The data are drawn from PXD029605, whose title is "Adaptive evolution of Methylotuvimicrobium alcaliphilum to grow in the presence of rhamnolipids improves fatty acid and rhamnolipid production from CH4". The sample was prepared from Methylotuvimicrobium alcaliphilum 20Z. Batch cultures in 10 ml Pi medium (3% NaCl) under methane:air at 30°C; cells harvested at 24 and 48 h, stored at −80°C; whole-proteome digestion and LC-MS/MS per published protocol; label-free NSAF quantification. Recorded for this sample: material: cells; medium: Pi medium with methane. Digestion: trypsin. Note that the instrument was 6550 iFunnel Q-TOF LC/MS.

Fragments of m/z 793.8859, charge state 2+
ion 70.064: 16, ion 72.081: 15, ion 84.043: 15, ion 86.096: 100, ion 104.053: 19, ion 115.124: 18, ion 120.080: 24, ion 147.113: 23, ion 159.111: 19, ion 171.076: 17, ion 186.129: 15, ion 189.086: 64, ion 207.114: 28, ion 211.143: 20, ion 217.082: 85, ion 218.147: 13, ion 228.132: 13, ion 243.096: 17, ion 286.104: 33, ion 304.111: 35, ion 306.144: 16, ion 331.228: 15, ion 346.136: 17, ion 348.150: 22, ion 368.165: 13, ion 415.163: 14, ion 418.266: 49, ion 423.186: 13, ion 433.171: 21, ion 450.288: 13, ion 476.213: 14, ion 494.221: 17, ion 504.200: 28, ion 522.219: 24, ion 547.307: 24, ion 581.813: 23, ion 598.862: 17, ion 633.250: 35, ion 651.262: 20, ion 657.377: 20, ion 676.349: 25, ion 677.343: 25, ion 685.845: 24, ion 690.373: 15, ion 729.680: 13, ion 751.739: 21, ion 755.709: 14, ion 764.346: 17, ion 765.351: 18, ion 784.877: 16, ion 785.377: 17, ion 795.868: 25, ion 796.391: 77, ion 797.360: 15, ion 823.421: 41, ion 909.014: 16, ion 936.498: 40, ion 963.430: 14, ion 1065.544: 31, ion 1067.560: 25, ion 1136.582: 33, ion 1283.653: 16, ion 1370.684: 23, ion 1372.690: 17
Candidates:
1. SESFAELFEESLAK [90%]
Mods: none; Matched intensity: 56%; Bond coverage: 11 of 13; Order taken from the database: S1-E2, S11-L12
Marked peaks:
| m/z | ion |
|---|---|
| 147.113 | y1 |
| 218.147 | y2 |
| 418.266 | y4 |
| 547.307 | y5 |
| 676.349 | y6 |
| 823.421 | y7 |
| 936.498 | y8 |
| 1065.544 | y9 |
| 1136.582 | y10 |
| 1283.653 | y11 |
| 1370.684 | y12 |
| 685.845 | y12(2+) |
| 217.082 | b2 |
| 304.111 | b3 |
| 522.219 | b5 |
| 651.262 | b6 |
| 764.346 | b7 |
| 286.104 | b3-H2O |
| 433.171 | b4-H2O |
| 633.250 | b6-H2O |
| 189.086 | a2 |
| 494.221 | a5 |
| 784.877 | precursor-H2O(2+) |
| 785.377 | precursor-NH3(2+) |
| 306.144 | internal-SFA |
| 84.043 | Imm-E-H2O |
| 86.096 | Imm-L/I |
| 120.080 | Imm-F |